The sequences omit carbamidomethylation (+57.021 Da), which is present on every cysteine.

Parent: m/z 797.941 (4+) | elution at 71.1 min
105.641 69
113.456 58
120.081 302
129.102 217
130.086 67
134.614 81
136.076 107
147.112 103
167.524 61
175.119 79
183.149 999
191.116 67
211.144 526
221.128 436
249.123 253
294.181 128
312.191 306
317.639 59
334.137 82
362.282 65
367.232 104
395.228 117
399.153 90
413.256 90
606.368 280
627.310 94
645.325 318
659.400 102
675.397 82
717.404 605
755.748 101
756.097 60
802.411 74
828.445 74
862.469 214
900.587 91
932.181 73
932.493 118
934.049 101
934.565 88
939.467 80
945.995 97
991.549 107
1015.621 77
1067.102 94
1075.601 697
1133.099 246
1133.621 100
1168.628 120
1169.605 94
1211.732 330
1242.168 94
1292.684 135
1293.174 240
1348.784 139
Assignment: (-17.03)-QGLLPLTFADPADYNKIHPVDKLTIQGLK
Probability: 99%
PTMs: cyclisation to pyroglutamate on the N-terminus
Calculated mass: 3187.7281 Da
Matched intensity: 79%
Backbone bonds with an ion: 14 of 28
Source protein: Aconitate hydratase, mitochondrial (ACO2, Q99798)
Labelled peaks: 120.081 immonium F, 129.102 y1-H2O, 130.086 y1-NH3, 136.076 immonium Y, 147.112 y1, 183.149 int(LP-CO), 211.144 int(LP), 221.128 int(TF-CO), 249.123 int(TF), 294.181 int(PLT-H2O), 312.191 int(PLT), 334.137 int(FAD), 367.232 a4, 395.228 b4, 399.153 int(DPAD), 606.368 y11^2, 645.325 int(PLTFAD), 659.400 y6, 717.404 y19^3, 755.748 y20^3, 828.445 y22^3, 900.587 y8, 932.181 y25^3, 934.049 y16^2, 991.549 y17^2, 1015.621 y9, 1067.102 y19-NH3^2, 1075.601 y19^2, 1133.099 y20^2, 1168.628 y21^2, 1211.732 y11, 1242.168 y22^2, 1292.684 y23^2, 1348.784 y12

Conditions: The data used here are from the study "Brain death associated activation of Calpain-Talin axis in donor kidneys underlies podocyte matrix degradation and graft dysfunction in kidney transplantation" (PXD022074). The sample analysed here came from Homo sapiens. Sample conditions: run type: fraction series; material: kidney cortex biopsy, pooled; fraction: gel slice 09. Protein cleavage by trypsin. These spectra were measured on Q Exactive HF.